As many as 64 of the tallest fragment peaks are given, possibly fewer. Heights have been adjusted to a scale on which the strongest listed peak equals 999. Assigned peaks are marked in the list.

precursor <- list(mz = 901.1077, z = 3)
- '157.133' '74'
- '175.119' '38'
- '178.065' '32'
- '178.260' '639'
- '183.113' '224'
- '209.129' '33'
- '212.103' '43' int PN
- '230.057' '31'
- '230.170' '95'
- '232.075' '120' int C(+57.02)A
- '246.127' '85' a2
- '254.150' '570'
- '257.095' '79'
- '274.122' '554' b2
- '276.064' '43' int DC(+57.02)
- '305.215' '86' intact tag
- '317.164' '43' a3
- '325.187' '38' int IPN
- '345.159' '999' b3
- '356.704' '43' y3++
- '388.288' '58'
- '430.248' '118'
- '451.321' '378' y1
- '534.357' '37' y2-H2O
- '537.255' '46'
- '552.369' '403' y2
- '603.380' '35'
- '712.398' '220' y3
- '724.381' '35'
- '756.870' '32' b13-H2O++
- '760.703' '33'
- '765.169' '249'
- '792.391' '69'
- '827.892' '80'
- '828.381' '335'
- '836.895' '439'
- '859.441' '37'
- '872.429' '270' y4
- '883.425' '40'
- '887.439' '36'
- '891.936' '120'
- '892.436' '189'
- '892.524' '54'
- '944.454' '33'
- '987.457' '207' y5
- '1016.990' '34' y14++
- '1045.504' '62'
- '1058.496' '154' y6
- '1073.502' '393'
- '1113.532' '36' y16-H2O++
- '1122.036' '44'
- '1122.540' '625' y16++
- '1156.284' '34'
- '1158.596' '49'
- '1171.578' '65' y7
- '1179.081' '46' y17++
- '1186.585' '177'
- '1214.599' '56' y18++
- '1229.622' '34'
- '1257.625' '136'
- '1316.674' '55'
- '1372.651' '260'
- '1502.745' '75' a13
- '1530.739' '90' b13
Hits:
- LC(+57.02)AIPNLRENYGELADC(+57.02)C(+57.02)TK(+304.21) (99%)
PTMs: carbamidomethylation on C2, carbamidomethylation on C17, carbamidomethylation on C18 and a TMTpro tag on K20 | Molecular formula: C107[13C]7H186N30[15N]2O37S3 | Monoisotopic mass: 2700.2994 Da | Error: +0.7 ppm | Bond coverage: 11 of 19 | Taxon: Mus musculus

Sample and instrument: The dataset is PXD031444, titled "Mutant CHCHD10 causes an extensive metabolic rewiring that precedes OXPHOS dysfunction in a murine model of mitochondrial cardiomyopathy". Sample species: Mus musculus. Sample details: material: heart. The proteins were cleaved with trypsin. Acquisition details: instrument Orbitrap Fusion Lumos, fragmentation HCD.